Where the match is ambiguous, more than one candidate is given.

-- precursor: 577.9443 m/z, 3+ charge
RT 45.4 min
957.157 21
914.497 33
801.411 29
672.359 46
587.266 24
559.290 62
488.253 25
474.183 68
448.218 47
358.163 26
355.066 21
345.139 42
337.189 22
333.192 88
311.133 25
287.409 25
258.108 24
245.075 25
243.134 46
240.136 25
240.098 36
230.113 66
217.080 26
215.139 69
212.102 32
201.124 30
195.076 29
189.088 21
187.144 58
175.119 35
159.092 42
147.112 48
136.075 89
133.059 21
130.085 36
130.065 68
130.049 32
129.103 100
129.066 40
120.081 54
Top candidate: TQDEIQEAQQIDWK (prob. 0.99)
Modifications: none; Mass error: -0.0 ppm; Matched intensity: 37%; Cleavages seen: 7 of 13; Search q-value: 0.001; Source protein: Cytochrome b-c1 complex subunit Rieske, mitochondrial (AFUA_5G10610, Q4WV31); Observed mass: 1730.811 Da; Residues whose order the peaks leave open: T1-Q2, Q6-I11
Ion assignments:
957.157 21 ?
914.497 33 ?
801.411 29 ?
672.359 46 ?
587.266 24 b5
559.290 62 ?
488.253 25 ?
474.183 68 b4
448.218 47 y3
358.163 26 internal DEI
355.066 21 ?
345.139 42 b3
337.189 22 ?
333.192 88 y2
311.133 25 ?
287.409 25 ?
258.108 24 ?
245.075 25 ?
243.134 46 ?
240.136 25 ?
240.098 36 ?
230.113 66 b2
217.080 26 ?
215.139 69 ?
212.102 32 b2-H2O
201.124 30 ?
195.076 29 ?
189.088 21 ?
187.144 58 ?
175.119 35 ?
159.092 42 W immonium
147.112 48 y1
136.075 89 ?
133.059 21 ?
130.085 36 y1-NH3
130.065 68 ?
130.049 32 ?
129.103 100 y1-H2O
129.066 40 ?
120.081 54 ?

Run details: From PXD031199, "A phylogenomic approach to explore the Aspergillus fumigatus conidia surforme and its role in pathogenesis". Peptides were produced with trypsin as the protease. Measured on Q Exactive HF.